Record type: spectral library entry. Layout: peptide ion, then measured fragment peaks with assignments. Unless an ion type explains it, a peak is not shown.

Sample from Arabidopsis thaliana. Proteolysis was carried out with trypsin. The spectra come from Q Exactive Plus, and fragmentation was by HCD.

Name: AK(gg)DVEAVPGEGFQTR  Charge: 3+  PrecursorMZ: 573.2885
(101.071, 3) Q immonium
(102.055, 4) E immonium
(120.081, 6) F immonium
(127.086, 4) PG-CO internal
(155.081, 12) PG internal
(175.119, 6) y1
(256.129, 2) b4-NH3++
(276.166, 2) y2
(284.123, 8) PGE internal
(314.181, 2) b2
(341.144, 2) PGEG internal
(364.682, 3) b6++
(404.226, 3) y3
(415.183, 4) DVEA internal
(429.206, 3) b3
(437.214, 5) y8-H2O++
(446.219, 100) y8++
(457.241, 2) K(gg)DV internal
(528.275, 3) b4
(551.293, 4) y4
(608.315, 20) y5
(639.307, 2) b5-H2O
(657.317, 9) b5
(710.344, 5) b6-H2O
(719.349, 2) y6-H2O
(728.356, 35) b6
(737.355, 13) y6
(794.377, 33) y7
(799.433, 2) a7
(827.425, 16) b7
(891.431, 61) y8
Estimated confidence: 0.99

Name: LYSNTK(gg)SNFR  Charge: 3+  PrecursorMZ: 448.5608
(120.081, 15) F immonium
(136.076, 100) Y immonium
(175.119, 33) y1
(249.160, 52) a2
(277.155, 11) b2
(433.726, 16) y6++
(436.229, 11) y3
(523.262, 70) y4
(525.263, 11) y8-H2O++
(525.755, 8) y8-NH3++
(534.263, 8) y8++
(615.802, 9) y9++
(765.403, 15) y5
(866.448, 12) y6
Estimated confidence: 0.99

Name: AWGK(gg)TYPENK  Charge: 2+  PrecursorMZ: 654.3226
(129.102, 65) y1-H2O
(130.086, 14) y1-NH3
(136.075, 22) Y immonium
(147.113, 29) y1
(230.129, 48) a2
(258.123, 48) b2
(261.155, 34) y2
(487.252, 100) y4
(645.323, 44) parent-H2O++
(650.313, 29) y5
(751.359, 42) y6
(1050.511, 86) y8
Estimated confidence: 0.99

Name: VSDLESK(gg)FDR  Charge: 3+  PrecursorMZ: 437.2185
(102.055, 21) E immonium
(120.081, 85) F immonium
(159.113, 46) a2
(175.119, 82) y1
(187.108, 28) b2
(219.113, 11) y3++
(290.145, 24) y2
(302.133, 12) b3
(316.150, 22) SDL internal
(383.695, 12) y5++
(439.209, 16) y6-H2O++
(504.759, 18) y7++
(605.787, 11) y9++
(679.355, 20) y4
(766.383, 100) y5
(877.416, 17) y6-H2O
(895.427, 73) y6
(1008.513, 17) y7
Estimated confidence: 0.99

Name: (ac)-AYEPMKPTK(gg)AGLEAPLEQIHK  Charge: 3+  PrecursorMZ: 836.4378
(102.055, 3) E immonium
(110.071, 5) H immonium
(129.101, 11) y1-H2O
(136.075, 100) Y immonium
(147.112, 6) y1
(171.112, 3) GL internal
(229.098, 5) PM internal
(265.116, 8) YE-CO internal
(266.159, 3) y2-H2O
(277.116, 62) b2
(284.170, 12) y2
(293.111, 42) YE internal
(357.193, 16) PMK internal
(397.252, 4) y3
(406.158, 20) b3
(432.748, 13) y7++
(468.268, 6) y8++
(503.209, 4) b4
(525.313, 4) y4
(654.357, 4) y5
(682.379, 4) PTK(gg)AGL internal
(701.382, 8) y18+++
(718.381, 4) PLEQIH internal
(767.440, 4) y6
(797.430, 5) PMKPTK(gg) internal
(798.748, 8) y20+++
(822.405, 6) b14++
(830.427, 4) parent-H2O+++
(846.481, 3) y7-H2O
(864.487, 69) y7
(873.477, 11) y15++
(935.524, 31) y8
(1042.569, 5) y18-H2O++
(1043.055, 3) y18-NH3++
(1046.555, 6) y9-H2O
(1051.570, 45) y18++
(1064.567, 25) y9
(1107.082, 3) y19-H2O++
(1177.646, 5) y10
(1234.667, 15) y11
(1273.624, 3) b10
Estimated confidence: 0.95